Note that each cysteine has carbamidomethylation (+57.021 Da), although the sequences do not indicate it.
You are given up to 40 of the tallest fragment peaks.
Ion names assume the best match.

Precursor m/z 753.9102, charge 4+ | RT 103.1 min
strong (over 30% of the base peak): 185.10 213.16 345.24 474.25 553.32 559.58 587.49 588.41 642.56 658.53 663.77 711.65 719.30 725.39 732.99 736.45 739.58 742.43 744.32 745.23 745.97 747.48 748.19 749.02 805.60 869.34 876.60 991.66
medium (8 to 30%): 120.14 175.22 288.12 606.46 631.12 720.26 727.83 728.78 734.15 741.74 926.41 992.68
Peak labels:
120.14	imm F
175.22	y1
213.16	b2
288.12	y2
345.24	y3
474.25	y4
587.49	y5
588.41	y5 isotope
658.53	y6
805.60	y7
869.34	b16^2+
876.60	y8
991.66	y9
992.68	y9 isotope
Leading candidate: LVTWAPTRLEAIDAQATALDAFAIEGIR - 99%
Error: +1.2 ppm
Intensity explained: 38%
Protein's organism: Methylorubrum extorquens
Precursor neutral mass: 3011.612 Da

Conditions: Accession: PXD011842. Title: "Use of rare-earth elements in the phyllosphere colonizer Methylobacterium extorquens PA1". Source organism: Methylorubrum extorquens PA1. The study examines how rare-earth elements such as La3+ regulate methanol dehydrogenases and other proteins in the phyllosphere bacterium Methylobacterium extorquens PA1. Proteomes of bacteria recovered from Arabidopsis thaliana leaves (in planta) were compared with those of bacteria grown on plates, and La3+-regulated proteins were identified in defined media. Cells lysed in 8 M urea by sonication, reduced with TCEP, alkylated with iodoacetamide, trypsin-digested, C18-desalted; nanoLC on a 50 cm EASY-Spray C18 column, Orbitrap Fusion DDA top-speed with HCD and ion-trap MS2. Conditions of this sample: strain: PA1; material: bacterial cells; setting: in planta (Arabidopsis thaliana phyllosphere). Cleaved with trypsin. Which instrument and fragmentation? Orbitrap Fusion and HCD. The fragment scans are low resolution (about ±0.5 m/z).